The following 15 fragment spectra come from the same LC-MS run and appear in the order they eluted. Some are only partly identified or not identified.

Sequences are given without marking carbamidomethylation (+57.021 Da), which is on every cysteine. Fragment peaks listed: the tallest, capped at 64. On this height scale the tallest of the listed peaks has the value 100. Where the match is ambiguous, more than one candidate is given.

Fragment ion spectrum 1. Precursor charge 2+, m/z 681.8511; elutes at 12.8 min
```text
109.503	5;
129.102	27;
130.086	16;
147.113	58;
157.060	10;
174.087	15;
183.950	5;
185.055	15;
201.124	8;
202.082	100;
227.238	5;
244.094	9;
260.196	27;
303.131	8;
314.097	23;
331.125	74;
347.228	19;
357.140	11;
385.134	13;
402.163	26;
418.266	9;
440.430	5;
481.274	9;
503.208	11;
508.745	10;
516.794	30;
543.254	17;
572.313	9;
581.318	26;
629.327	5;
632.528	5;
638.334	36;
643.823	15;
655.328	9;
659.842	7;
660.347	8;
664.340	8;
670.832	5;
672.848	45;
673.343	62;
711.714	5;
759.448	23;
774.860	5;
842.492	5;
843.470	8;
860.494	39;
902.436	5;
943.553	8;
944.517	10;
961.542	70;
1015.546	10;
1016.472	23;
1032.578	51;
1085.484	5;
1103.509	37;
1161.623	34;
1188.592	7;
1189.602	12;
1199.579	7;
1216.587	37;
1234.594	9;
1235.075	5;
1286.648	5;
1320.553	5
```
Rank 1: SNEATTGRQASLK
Estimated probability: 99%
Assigned peaks:
147.113 y_1
260.196 y_2
347.228 y_3
418.266 y_4
759.448 y_7
860.494 y_8
961.542 y_9
481.274 y_9(2+)
1032.578 y_10
516.794 y_10(2+)
1161.623 y_11
581.318 y_11(2+)
638.334 y_12(2+)
202.082 b_2
331.125 b_3
402.163 b_4
503.208 b_5
1016.472 b_10
508.745 b_10(2+)
1103.509 b_11
1216.587 b_12
129.102 y_1-18
130.086 y_1-17
842.492 y_8-18
843.470 y_8-17
944.517 y_9-17
1015.546 y_10-17
572.313 y_11-18(2+)
629.327 y_12-18(2+)
185.055 b_2-17
314.097 b_3-17
385.134 b_4-17
543.254 b_11-18(2+)
174.087 a_2
303.131 a_3
1188.592 a_12
672.848 precursor-18(2+)
673.343 precursor-17(2+)
201.124 internal SL
244.094 internal NE

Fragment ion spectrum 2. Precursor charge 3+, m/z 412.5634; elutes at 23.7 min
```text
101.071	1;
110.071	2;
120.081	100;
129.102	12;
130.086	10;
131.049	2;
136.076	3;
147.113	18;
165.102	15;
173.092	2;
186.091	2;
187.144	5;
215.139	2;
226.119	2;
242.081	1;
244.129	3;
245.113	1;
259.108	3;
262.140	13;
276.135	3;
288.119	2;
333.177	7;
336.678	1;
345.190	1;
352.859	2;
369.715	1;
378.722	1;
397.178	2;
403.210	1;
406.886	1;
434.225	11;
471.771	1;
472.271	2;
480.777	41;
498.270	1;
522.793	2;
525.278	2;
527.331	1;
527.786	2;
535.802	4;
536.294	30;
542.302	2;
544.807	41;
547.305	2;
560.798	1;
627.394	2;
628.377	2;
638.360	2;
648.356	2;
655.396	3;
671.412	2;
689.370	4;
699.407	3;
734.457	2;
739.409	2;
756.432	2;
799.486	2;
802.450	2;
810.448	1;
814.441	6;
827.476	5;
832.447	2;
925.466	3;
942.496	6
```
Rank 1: FQGRVTITADK
Estimated probability: 99%
Assigned peaks:
147.113 y_1
262.140 y_2
333.177 y_3
434.225 y_4
547.305 y_5
648.356 y_6
480.777 y_9(2+)
544.807 y_10(2+)
276.135 b_2
689.370 b_6
345.190 b_6(2+)
802.450 b_7
129.102 y_1-18
130.086 y_1-17
244.129 y_2-18
245.113 y_2-17
471.771 y_9-18(2+)
535.802 y_10-18(2+)
536.294 y_10-17(2+)
259.108 b_2-17
336.678 b_6-17(2+)
406.886 precursor-17(3+)
173.092 internal TA
187.144 internal TI-28
215.139 internal TI
288.119 internal TAD
101.071 imm(Q)
120.081 imm(F)
472.271 y_9-18(2+) M+1

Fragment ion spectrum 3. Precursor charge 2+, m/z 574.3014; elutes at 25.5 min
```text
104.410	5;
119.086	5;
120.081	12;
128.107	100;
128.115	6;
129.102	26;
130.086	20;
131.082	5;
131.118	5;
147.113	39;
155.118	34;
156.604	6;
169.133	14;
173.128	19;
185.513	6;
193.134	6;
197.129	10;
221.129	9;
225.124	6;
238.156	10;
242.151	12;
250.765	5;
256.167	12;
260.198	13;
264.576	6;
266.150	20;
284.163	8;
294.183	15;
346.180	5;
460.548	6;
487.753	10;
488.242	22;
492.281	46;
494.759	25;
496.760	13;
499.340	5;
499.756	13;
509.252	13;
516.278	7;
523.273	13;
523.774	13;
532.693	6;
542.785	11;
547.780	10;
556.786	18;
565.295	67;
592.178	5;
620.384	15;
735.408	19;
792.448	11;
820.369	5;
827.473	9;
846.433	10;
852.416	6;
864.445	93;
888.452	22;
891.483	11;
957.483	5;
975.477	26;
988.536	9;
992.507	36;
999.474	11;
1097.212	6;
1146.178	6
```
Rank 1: [+42.0106]-LQEDKPTFK
Estimated probability: 99%
Assigned peaks:
147.113 y_1
294.183 y_2
492.281 y_4
620.384 y_5
735.408 y_6
864.445 y_7
992.507 y_8
496.760 y_8(2+)
284.163 b_2
129.102 y_1-18
130.086 y_1-17
846.433 y_7-18
975.477 y_8-17
487.753 y_8-18(2+)
488.242 y_8-17(2+)
266.150 b_2-18
128.107 a_1
256.167 a_2
565.295 precursor-18(2+)
346.180 internal PTF
120.081 imm(F)

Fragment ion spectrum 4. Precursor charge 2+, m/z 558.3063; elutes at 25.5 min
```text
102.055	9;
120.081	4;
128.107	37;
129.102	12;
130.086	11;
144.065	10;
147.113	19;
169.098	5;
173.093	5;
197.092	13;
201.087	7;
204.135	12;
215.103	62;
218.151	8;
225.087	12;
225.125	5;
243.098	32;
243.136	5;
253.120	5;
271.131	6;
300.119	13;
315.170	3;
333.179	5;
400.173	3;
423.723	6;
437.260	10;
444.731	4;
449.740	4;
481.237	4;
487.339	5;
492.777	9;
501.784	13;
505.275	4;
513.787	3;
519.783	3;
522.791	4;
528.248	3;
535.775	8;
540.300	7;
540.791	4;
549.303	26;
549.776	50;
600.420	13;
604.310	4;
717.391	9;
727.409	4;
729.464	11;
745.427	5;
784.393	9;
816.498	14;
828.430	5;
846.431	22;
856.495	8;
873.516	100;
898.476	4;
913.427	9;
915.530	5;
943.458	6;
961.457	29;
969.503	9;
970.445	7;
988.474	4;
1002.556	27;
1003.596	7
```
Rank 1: [+42.0106]-AEGSEIRLAK
Estimated probability: 99%
Assigned peaks:
147.113 y_1
218.151 y_2
487.339 y_4
600.420 y_5
729.464 y_6
816.498 y_7
873.516 y_8
437.260 y_8(2+)
1002.556 y_9
501.784 y_9(2+)
243.098 b_2
300.119 b_3
898.476 b_8
449.740 b_8(2+)
969.503 b_9
129.102 y_1-18
130.086 y_1-17
856.495 y_8-17
492.777 y_9-18(2+)
225.087 b_2-18
215.103 a_2
549.303 precursor-18(2+)
225.125 internal EI-18
243.136 internal EI
102.055 imm(E)

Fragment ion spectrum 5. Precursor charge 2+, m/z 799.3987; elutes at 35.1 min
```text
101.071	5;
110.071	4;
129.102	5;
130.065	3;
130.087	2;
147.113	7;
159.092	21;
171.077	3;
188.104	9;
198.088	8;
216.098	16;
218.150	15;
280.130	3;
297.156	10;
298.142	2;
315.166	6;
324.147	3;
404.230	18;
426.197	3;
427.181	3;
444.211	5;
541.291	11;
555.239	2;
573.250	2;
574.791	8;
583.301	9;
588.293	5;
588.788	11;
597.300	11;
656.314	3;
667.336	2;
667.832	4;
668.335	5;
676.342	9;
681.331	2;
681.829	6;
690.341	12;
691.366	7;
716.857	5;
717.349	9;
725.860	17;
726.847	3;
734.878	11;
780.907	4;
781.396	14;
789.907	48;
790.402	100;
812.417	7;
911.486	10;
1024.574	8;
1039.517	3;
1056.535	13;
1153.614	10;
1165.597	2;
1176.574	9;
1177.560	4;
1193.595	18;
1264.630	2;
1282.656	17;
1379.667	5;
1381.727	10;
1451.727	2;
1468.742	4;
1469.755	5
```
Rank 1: QSVEEIVRDHWAK at M+1
Estimated probability: 90%
Assigned peaks:
147.113 y_1
218.150 y_2
404.230 y_3
541.291 y_4
656.314 y_5
812.417 y_6
911.486 y_7
1024.574 y_8
1153.614 y_9
1282.656 y_10
1381.727 y_11
691.366 y_11(2+)
734.878 y_12(2+)
216.098 b_2
315.166 b_3
444.211 b_4
573.250 b_5
1056.535 b_9
1193.595 b_10
597.300 b_10(2+)
1379.667 b_11
690.341 b_11(2+)
725.860 b_12(2+)
129.102 y_1-18
130.087 y_1-17
1451.727 y_12-17
198.088 b_2-18
297.156 b_3-18
298.142 b_3-17
426.197 b_4-18
427.181 b_4-17
555.239 b_5-18
1039.517 b_9-17
1176.574 b_10-17
588.293 b_10-18(2+)
588.788 b_10-17(2+)
681.331 b_11-18(2+)
681.829 b_11-17(2+)
716.857 b_12-18(2+)
717.349 b_12-17(2+)
101.071 a_1
188.104 a_2
1165.597 a_10
789.907 precursor-18(2+)
790.402 precursor-17(2+)
324.147 internal HW
110.071 imm(H)
159.092 imm(W)

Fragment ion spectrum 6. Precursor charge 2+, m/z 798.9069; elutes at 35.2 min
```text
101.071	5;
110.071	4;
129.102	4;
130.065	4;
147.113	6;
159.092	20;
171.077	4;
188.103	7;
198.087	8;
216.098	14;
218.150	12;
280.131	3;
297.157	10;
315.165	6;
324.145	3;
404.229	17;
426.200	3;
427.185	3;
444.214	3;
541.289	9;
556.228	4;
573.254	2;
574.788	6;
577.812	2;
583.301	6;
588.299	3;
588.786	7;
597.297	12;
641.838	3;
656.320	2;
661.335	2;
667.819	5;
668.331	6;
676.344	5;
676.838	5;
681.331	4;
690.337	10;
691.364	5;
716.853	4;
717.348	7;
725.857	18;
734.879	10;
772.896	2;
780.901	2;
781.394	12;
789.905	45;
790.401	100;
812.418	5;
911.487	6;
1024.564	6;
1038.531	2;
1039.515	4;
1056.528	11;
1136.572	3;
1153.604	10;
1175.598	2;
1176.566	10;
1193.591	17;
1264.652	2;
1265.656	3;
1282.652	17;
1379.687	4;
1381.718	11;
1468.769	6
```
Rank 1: QSVEEIVRDHWAK
Estimated probability: 99%
Assigned peaks:
147.113 y_1
218.150 y_2
404.229 y_3
541.289 y_4
656.320 y_5
812.418 y_6
911.487 y_7
1024.564 y_8
1153.604 y_9
1282.652 y_10
641.838 y_10(2+)
1381.718 y_11
691.364 y_11(2+)
1468.769 y_12
734.879 y_12(2+)
216.098 b_2
315.165 b_3
444.214 b_4
573.254 b_5
1056.528 b_9
1193.591 b_10
597.297 b_10(2+)
1379.687 b_11
690.337 b_11(2+)
725.857 b_12(2+)
129.102 y_1-18
1136.572 y_9-17
1264.652 y_10-18
198.087 b_2-18
297.157 b_3-18
426.200 b_4-18
427.185 b_4-17
556.228 b_5-17
668.331 b_6-18
1038.531 b_9-18
1039.515 b_9-17
1175.598 b_10-18
1176.566 b_10-17
588.299 b_10-18(2+)
588.786 b_10-17(2+)
681.331 b_11-18(2+)
716.853 b_12-18(2+)
717.348 b_12-17(2+)
101.071 a_1
188.103 a_2
789.905 precursor-18(2+)
790.401 precursor-17(2+)
324.145 internal HW
110.071 imm(H)
159.092 imm(W)
1265.656 y_10-18 M+1

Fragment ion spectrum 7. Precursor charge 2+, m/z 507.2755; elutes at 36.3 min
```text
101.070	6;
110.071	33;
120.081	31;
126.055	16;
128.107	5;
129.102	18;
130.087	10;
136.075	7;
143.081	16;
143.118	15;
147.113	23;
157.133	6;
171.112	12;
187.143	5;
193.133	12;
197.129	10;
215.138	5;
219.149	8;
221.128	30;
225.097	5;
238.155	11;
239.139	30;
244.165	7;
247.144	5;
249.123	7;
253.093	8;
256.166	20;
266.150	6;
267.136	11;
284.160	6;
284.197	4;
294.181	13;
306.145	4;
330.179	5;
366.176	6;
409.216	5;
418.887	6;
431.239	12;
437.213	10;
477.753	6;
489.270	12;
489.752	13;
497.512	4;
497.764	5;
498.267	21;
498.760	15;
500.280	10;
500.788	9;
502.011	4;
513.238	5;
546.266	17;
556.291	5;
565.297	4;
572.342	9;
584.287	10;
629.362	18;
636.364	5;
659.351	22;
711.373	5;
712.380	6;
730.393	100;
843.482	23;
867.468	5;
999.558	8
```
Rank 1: [+42.0106]-QLALDHFK
Estimated probability: 99%
Assigned peaks:
147.113 y_1
294.181 y_2
431.239 y_3
546.266 y_4
659.351 y_5
330.179 y_5(2+)
730.393 y_6
284.160 b_2
129.102 y_1-18
130.087 y_1-17
712.380 y_6-18
266.150 b_2-18
267.136 b_2-17
565.297 b_5-18
143.081 a_1
256.166 a_2
498.267 precursor-18(2+)
498.760 precursor-17(2+)
225.097 internal DH-28
253.093 internal DH
366.176 internal LDH
437.213 internal ALDH
101.070 imm(Q)
110.071 imm(H)
120.081 imm(F)

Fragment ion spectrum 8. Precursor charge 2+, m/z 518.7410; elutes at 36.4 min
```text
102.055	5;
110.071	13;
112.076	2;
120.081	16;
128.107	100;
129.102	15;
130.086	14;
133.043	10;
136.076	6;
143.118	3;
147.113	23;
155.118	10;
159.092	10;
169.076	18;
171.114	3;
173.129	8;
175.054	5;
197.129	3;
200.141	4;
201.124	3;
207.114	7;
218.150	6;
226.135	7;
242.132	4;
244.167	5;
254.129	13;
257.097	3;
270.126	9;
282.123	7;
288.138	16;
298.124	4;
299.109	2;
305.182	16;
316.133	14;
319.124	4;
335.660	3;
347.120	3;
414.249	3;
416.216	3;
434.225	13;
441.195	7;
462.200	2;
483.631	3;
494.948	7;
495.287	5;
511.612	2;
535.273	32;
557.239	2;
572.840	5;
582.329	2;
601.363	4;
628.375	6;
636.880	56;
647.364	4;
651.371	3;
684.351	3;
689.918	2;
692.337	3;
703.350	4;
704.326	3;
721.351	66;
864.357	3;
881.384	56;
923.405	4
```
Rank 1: [+42.0106]-LCWTESAK
Estimated probability: 99%
Assigned peaks:
147.113 y_1
218.150 y_2
305.182 y_3
434.225 y_4
535.273 y_5
721.351 y_6
881.384 y_7
441.195 y_7(2+)
316.133 b_2
129.102 y_1-18
130.086 y_1-17
200.141 y_2-18
201.124 y_2-17
416.216 y_4-18
704.326 y_6-17
864.357 y_7-17
298.124 b_2-18
128.107 a_1
288.138 a_2
319.124 internal CW-28
347.120 internal CW
102.055 imm(E)
133.043 imm(C(cam))
159.092 imm(W)

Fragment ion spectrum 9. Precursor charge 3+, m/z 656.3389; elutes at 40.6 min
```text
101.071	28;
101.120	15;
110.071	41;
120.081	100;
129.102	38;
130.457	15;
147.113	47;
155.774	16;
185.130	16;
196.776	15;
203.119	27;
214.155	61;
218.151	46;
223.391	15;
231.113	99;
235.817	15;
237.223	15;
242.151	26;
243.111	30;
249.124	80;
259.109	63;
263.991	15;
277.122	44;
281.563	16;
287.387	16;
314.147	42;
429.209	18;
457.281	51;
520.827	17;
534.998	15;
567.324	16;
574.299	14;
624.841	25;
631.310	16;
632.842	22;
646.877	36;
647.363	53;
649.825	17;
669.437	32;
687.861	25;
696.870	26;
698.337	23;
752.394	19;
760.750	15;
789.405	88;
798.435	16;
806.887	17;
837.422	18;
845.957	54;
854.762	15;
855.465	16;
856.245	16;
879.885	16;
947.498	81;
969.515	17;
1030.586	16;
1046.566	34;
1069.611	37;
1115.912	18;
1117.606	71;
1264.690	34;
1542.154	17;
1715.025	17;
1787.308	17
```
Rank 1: [+42.0106]-SFIGQQFAVGSHVYSVAK
Estimated probability: 99%
Assigned peaks:
147.113 y_1
218.151 y_2
567.324 y_5
947.498 y_9
1046.566 y_10
1117.606 y_11
1264.690 y_12
632.842 y_12(2+)
696.870 y_13(2+)
789.405 y_15(2+)
845.957 y_16(2+)
277.122 b_2
129.102 y_1-18
687.861 y_13-18(2+)
752.394 y_14-17(2+)
259.109 b_2-18
429.209 b_4-18
249.124 a_2
314.147 internal GQQ
101.071 imm(Q)
110.071 imm(H)
120.081 imm(F)

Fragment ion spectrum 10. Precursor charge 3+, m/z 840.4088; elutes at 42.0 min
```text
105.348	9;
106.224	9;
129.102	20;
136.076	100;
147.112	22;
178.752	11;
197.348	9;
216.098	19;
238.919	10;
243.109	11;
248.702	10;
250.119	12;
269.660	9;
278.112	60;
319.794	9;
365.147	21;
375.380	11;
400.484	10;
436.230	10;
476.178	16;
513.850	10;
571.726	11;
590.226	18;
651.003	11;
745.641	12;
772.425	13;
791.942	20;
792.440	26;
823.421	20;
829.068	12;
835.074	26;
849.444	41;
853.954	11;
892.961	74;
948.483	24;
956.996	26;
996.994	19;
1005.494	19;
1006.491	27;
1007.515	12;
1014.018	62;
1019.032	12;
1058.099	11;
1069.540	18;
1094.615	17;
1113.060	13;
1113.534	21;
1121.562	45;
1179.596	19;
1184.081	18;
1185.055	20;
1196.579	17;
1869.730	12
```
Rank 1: YNSQNQSN[+0.9840]NQFVLYRITEATK
Estimated probability: 65%
Alternatives: YNSQNQSNN[+0.9840]QFVLYRITEATK (prob. 15%); YNSQNQSNNQ[+0.9840]FVLYRITEATK (prob. 10%)
The site of the modification is ambiguous.
Assigned peaks for the first candidate:
147.112 y_1
1094.615 y_9
791.942 y_13(2+)
849.444 y_14(2+)
892.961 y_15(2+)
956.996 y_16(2+)
1014.018 y_17(2+)
1121.562 y_19(2+)
278.112 b_2
365.147 b_3
129.102 y_1-18
948.483 y_16-17(2+)
1005.494 y_17-17(2+)
1069.540 y_18-17(2+)
1113.060 y_19-17(2+)
476.178 b_4-17
590.226 b_5-17
250.119 a_2
216.098 internal SQ
243.109 internal QN
136.076 imm(Y)
792.440 y_13(2+) M+1

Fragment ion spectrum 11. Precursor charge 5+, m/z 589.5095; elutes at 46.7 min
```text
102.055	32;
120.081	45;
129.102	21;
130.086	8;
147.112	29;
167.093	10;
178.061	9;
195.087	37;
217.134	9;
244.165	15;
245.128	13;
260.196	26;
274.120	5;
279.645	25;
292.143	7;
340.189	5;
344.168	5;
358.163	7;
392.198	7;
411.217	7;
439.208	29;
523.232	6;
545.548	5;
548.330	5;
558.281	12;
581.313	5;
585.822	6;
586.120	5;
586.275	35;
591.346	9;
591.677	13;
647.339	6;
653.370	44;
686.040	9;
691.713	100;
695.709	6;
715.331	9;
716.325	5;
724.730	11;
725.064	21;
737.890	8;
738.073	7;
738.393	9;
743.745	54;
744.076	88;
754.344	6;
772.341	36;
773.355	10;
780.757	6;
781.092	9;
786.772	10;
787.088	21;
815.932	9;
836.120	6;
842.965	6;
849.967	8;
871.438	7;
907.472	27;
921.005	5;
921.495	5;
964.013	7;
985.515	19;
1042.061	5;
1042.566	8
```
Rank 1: GHPFFEGVDWEHIRERPAAIPIEIK
Estimated probability: 99%
Assigned peaks:
147.112 y_1
260.196 y_2
548.330 y_14(3+)
591.346 y_15(3+)
653.370 y_16(3+)
691.713 y_17(3+)
724.730 y_18(3+)
743.745 y_19(3+)
195.087 b_2
292.143 b_3
439.208 b_4
586.275 b_5
358.163 b_6(2+)
772.341 b_7
129.102 y_1-18
130.086 y_1-17
167.093 a_2
411.217 a_4
558.281 a_5
217.134 internal PF-28
245.128 internal PF
340.189 internal PIE
392.198 internal PFF
102.055 imm(E)
120.081 imm(F)
591.677 y_15(3+) M+1
725.064 y_18(3+) M+1
744.076 y_19(3+) M+1

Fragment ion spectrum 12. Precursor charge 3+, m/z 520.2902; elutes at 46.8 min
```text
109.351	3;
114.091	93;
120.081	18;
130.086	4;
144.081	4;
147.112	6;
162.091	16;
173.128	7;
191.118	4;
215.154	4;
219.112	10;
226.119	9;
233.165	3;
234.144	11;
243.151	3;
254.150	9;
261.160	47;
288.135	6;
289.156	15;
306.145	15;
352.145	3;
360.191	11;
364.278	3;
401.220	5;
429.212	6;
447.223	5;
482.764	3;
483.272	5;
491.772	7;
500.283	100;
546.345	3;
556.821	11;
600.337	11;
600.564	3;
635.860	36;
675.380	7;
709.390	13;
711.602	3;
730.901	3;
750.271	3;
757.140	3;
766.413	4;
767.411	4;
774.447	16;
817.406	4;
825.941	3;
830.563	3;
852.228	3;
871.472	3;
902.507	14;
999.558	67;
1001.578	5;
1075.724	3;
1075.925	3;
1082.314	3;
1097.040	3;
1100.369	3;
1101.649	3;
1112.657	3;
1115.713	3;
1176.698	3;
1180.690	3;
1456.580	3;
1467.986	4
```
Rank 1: [+42.0106]-VFASLPQVERGVSK
Estimated probability: 99%
Assigned peaks:
147.112 y_1
234.144 y_2
546.345 y_5
675.380 y_6
774.447 y_7
902.507 y_8
999.558 y_9
500.283 y_9(2+)
1112.657 y_10
556.821 y_10(2+)
600.337 y_11(2+)
635.860 y_12(2+)
709.390 y_13(2+)
289.156 b_2
360.191 b_3
447.223 b_4
130.086 y_1-17
491.772 y_9-17(2+)
429.212 b_4-18
767.411 b_7-18
114.091 a_1
261.160 a_2
191.118 internal FA-28
219.112 internal FA
226.119 internal PQ
288.135 internal FAS-18
306.145 internal FAS
120.081 imm(F)

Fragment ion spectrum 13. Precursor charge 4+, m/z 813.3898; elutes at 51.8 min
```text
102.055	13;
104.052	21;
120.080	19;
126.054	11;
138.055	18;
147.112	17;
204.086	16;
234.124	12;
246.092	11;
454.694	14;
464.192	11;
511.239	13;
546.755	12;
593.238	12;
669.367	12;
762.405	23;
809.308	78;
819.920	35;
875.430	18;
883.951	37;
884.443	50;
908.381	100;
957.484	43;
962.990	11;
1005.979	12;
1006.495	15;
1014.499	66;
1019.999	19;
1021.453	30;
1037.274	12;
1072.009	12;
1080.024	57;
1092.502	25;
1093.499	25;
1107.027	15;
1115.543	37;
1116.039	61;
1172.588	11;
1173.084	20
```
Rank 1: HYYESEVLAMNFQDWATASRQINSYVK
Estimated probability: 99%
Assigned peaks:
147.112 y_1
669.367 y_12(2+)
762.405 y_13(2+)
819.920 y_14(2+)
883.951 y_15(2+)
957.484 y_16(2+)
1014.499 y_17(2+)
1080.024 y_18(2+)
1115.543 y_19(2+)
464.192 b_3
593.238 b_4
809.308 b_6
908.381 b_7
454.694 b_7(2+)
1021.453 b_8
511.239 b_8(2+)
1092.502 b_9
546.755 b_9(2+)
875.430 y_15-17(2+)
1005.979 y_17-17(2+)
1107.027 y_19-17(2+)
246.092 internal MN
102.055 imm(E)
104.052 imm(M)
120.080 imm(F)
1093.499 b_9 M+1
1116.039 y_19(2+) M+1

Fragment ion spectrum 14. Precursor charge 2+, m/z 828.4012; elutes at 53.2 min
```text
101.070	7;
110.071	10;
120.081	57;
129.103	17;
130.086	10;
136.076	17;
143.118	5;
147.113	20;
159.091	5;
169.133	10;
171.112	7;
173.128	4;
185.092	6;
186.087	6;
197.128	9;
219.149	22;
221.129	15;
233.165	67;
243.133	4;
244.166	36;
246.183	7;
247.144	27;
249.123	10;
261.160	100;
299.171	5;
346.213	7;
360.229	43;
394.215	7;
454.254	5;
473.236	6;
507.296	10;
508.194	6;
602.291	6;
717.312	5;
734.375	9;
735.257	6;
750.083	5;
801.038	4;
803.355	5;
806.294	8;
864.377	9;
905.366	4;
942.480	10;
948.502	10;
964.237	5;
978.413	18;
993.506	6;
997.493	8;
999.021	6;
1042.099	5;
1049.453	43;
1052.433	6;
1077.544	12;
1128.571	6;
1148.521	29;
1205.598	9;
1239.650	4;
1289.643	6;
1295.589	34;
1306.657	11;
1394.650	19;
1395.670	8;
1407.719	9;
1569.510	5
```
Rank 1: FLVFVANFDENDPK at M+1
Estimated probability: 90%
Assigned peaks:
147.113 y_1
244.166 y_2
473.236 y_4
717.312 y_6
864.377 y_7
978.413 y_8
1049.453 y_9
1148.521 y_10
1295.589 y_11
1394.650 y_12
261.160 b_2
360.229 b_3
507.296 b_4
129.103 y_1-18
130.086 y_1-17
233.165 a_2
143.118 internal VA-28
171.112 internal VA
186.087 internal AN
219.149 internal VF-28
247.144 internal VF
346.213 internal VFV
120.081 imm(F)

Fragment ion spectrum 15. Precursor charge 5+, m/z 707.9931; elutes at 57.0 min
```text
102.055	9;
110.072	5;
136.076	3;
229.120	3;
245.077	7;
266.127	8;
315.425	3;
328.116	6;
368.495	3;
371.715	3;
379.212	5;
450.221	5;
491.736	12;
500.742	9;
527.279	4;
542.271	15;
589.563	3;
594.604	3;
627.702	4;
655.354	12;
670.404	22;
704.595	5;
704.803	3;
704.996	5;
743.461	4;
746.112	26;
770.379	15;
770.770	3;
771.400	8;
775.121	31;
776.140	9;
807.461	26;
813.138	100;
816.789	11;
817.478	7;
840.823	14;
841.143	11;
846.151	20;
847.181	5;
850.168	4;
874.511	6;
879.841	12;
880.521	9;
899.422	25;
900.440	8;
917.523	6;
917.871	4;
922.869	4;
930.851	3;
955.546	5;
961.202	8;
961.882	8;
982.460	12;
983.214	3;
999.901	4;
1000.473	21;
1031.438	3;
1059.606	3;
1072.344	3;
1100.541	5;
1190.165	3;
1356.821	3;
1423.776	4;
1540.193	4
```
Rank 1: HQLYIDETVNSNIPTNLRVLRSILENLRSK
Estimated probability: 90%
Assigned peaks:
1059.606 y_9
670.404 y_17(3+)
746.112 y_19(3+)
775.121 y_20(3+)
813.138 y_21(3+)
846.151 y_22(3+)
879.841 y_23(3+)
922.869 y_24(3+)
961.202 y_25(3+)
266.127 b_2
379.212 b_3
542.271 b_4
655.354 b_5
770.379 b_6
899.422 b_7
450.221 b_7(2+)
1000.473 b_8
500.742 b_8(2+)
930.851 b_24(3+)
955.546 y_8-17
982.460 b_8-18
491.736 b_8-18(2+)
704.595 precursor-17(5+)
229.120 internal ID
245.077 internal DE
102.055 imm(E)
110.072 imm(H)
136.076 imm(Y)

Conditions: Sample species: Homo sapiens. Proteins were subjected to digestion with trypsin. Fragmented using HCD.